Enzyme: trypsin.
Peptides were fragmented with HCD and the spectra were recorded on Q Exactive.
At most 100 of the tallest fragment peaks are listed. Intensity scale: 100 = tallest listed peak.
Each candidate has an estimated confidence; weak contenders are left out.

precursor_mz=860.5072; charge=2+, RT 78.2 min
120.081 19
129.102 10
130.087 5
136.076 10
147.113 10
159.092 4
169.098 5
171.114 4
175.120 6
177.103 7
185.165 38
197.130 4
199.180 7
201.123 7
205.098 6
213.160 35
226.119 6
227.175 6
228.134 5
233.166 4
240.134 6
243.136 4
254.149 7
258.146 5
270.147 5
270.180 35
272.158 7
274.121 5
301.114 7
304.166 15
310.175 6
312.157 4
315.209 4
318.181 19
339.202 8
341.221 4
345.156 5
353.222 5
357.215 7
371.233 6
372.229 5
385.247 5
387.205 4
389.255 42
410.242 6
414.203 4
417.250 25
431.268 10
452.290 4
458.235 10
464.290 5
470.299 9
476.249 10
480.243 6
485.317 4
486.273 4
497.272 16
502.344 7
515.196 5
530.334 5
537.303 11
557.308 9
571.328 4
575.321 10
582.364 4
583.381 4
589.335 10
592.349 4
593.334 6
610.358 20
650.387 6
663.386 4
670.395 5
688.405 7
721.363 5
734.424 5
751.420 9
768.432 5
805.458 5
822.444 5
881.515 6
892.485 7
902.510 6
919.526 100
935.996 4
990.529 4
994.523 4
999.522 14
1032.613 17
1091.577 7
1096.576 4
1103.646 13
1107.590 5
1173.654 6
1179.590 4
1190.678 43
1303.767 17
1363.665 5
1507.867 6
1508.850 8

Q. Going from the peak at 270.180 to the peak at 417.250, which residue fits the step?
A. For a gap of 147.070, the match is phenylalanine (F), with residue mass 147.068.

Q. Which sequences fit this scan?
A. LVGFISAIPATLNIYK
Chance of being right: 0.99

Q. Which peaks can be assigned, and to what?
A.
ion	m/z
y8	919.526
y11	1190.678
a4	389.255
a2	185.165
b2	213.160
b3	270.180
b4	417.250
int PATLNI	610.358
F immonium	120.081
int GFI	318.181
y12	1303.767
y9	1032.613
int PATLN	497.272
int VGF	304.166
y10	1103.646
y4	537.303
y1-H2O	129.102
Y immonium	136.076
y1	147.113
b7	688.405
int IS	201.123
int GF-CO	177.103
int ISA	272.158
int ISA-H2O	254.149
y2	310.175
int GF	205.098
y14	1507.867
y5	650.387
y11-NH3	1173.654
int LN	228.134
int PAT	270.147
b7-H2O	670.395
b5	530.334
int ISAI	385.247
y1-NH3	130.087
int PA	169.098
int LNI	341.221